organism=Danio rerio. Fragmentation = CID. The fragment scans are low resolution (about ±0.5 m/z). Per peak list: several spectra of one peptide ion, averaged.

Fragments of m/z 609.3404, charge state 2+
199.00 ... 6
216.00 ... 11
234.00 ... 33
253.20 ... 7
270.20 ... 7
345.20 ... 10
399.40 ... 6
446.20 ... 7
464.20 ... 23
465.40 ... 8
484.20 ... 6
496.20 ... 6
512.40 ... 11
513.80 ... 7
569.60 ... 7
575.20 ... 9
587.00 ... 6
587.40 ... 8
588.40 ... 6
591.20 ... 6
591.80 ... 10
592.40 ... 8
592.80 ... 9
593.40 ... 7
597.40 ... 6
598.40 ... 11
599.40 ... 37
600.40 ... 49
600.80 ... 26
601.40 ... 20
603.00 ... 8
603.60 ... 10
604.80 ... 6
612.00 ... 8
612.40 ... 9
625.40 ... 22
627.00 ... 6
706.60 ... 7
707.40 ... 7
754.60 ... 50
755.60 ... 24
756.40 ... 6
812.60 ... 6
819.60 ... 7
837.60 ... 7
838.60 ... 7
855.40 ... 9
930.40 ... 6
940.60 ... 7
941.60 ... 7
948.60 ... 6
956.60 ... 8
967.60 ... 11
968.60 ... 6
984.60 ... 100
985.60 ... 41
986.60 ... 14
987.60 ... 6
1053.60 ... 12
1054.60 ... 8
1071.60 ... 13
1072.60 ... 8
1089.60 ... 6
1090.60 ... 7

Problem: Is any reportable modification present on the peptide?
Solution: No, none.

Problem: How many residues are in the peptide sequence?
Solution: A total of 10 residues.

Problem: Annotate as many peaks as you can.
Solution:
y2 +SK	234.00
y4 +TE	464.20
y7 +ILE	819.60
y8 +E	948.60
b2 +LR	270.20
b3 +E	399.40
b4 +I	512.40
b5 +L	625.40
b6 +E	754.60
b7 +T	855.40
b8 +E	984.60
b9 +S	1071.60
y2-H2O	216.00
y4-H2O	446.20
y5-H2O	575.20
y8-H2O	930.40
b2-NH3	253.20
b7-H2O	837.60
b8-NH3	967.60
b9-H2O	1053.60
a5	597.40
a8	956.60
precursor-H2O++	600.40
y4 iso1	465.40
b6 iso1	755.60
b8-NH3 iso1	968.60
b8 iso1	985.60
b9 iso1	1072.60

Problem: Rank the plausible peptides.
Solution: {"LREILETESK": "99%"}

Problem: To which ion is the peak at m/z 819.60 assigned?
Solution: Peak m/z 819.60 -> y7: the last 7 residues (ILETESK), charge 1+.

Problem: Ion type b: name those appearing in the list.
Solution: b2, b3, b4, b5, b6, b7, b8 and b9.

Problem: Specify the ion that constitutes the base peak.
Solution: The peak at m/z 984.60 comes from b8, that is, the first 8 residues (LREILETE), charge 1+.